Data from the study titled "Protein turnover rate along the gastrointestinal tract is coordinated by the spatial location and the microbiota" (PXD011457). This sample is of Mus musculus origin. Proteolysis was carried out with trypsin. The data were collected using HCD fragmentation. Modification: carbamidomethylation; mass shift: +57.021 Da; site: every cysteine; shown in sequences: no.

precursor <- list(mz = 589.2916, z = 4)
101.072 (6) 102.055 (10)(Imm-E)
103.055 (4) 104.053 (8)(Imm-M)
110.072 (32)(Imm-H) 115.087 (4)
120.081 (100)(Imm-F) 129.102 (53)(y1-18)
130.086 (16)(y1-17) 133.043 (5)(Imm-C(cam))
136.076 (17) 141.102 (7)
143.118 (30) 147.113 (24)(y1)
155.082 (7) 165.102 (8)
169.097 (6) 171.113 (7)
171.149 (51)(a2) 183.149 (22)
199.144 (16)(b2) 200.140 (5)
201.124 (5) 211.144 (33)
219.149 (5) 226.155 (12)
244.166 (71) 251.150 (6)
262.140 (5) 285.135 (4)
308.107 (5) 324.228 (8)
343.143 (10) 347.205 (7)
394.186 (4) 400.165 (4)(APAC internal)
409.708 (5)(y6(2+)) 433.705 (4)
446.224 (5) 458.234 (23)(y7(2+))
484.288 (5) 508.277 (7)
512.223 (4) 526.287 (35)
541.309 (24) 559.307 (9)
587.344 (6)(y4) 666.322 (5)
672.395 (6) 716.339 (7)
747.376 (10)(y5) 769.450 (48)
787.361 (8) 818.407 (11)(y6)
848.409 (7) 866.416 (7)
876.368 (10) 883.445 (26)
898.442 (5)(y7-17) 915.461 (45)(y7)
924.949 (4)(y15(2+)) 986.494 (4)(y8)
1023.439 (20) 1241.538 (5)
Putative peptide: VVFCMDRALEFAPACHRFK
Probability: 0.90
Chemical formula: C105H160N30O26S3; Calculated monoisotopic mass: 2353.1282 Da; Intensity explained: 44%; Bond coverage: 8 of 18; Source protein: DnaJ homolog subfamily C member 7 (Dnajc7, Q9QYI3); Protein's organism: Mus musculus; Measured neutral mass: 2353.137 Da; Order taken from the database: F3-C4, M5-F11, H16-F18